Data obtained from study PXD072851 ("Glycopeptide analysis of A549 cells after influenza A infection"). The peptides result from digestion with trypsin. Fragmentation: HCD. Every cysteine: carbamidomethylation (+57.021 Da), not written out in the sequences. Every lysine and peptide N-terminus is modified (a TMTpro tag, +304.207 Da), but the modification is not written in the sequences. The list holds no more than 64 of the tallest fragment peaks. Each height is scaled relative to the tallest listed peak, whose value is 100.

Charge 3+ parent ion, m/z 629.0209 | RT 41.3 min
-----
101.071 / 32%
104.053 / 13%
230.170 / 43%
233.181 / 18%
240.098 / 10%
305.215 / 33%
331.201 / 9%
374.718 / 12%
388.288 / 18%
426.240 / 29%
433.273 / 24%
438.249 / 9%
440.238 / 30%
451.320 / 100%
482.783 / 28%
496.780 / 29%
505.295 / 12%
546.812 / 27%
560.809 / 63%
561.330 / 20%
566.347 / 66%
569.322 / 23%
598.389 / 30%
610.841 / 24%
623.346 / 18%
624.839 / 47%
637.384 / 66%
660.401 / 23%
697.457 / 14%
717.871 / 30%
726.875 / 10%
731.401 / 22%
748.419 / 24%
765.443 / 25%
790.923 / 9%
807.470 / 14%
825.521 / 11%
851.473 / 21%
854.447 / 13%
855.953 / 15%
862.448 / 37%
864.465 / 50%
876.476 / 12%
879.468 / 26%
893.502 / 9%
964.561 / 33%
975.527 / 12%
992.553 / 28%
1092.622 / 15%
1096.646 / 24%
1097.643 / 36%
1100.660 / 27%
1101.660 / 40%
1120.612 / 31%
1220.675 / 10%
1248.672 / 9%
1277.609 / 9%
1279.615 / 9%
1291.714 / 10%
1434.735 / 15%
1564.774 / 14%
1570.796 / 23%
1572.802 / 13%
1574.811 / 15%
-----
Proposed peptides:
#1 RAESMLQQADK, 0.99
PTMs: only the fixed ones
Mass error: +1.3 ppm
Matched intensity: 56%
From protein: Plastin-3 (PLS3, P13797)
Protein positions: 336-346
Protein's organism: Homo sapiens
Assignments: y1 = 451.320 | y2 = 566.347 | y3 = 637.384 | y4 = 765.443 | y5 = 893.502 | y7 2+ = 569.322 | b3 2+ = 331.201 | b4 2+ = 374.718 | b5 = 879.468 | b5 2+ = 440.238 | b6 = 992.553 | b6 2+ = 496.780 | b7 = 1120.612 | b7 2+ = 560.809 | b8 = 1248.672 | b8 2+ = 624.839 | b10 = 1434.735 | b10 2+ = 717.871 | y5-NH3 = 876.476 | y5-H2O 2+ = 438.249 | b4-NH3 = 731.401 | b5-NH3 = 862.448 | b6-NH3 = 975.527 | a5 = 851.473 | a6 = 964.561 | a7 = 1092.622 | a8 = 1220.675 | precursor-NH3 3+ = 623.346 | imm(Q) = 101.071 | imm(M) = 104.053 | whole tag = 305.215